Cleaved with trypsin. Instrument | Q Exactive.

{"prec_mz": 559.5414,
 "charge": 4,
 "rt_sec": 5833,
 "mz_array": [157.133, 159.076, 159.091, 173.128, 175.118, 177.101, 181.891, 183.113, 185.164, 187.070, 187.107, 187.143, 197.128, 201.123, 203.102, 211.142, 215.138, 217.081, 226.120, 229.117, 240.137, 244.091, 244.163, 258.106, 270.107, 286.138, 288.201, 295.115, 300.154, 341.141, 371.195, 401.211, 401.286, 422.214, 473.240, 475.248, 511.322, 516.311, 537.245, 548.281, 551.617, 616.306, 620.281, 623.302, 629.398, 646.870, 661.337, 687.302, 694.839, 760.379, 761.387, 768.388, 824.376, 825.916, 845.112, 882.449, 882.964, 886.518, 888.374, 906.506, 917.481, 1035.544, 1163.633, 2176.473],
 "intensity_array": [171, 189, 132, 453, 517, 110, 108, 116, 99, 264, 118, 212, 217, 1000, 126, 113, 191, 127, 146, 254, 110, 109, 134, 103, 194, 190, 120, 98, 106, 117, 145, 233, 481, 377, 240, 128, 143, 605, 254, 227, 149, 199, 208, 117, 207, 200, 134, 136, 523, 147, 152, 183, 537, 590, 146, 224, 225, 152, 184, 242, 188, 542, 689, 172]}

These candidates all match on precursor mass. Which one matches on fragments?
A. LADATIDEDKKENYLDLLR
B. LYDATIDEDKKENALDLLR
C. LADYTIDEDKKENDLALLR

LADATIDEDKKENYLDLLR, choice A. Totals of matched b and y ions: 12 for A, 5 for B and 4 for C.

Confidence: 99%
Matched peaks: y1 = 175.118; y2 = 288.201; y3 = 401.286; y4 = 516.311; y5 = 629.398; y7 = 906.506; y8 = 1035.544; y9 = 1163.633; y13 2+ = 825.916; y14 2+ = 882.449; b3 = 300.154; b4 = 371.195; a2 = 157.133; int ADA = 258.106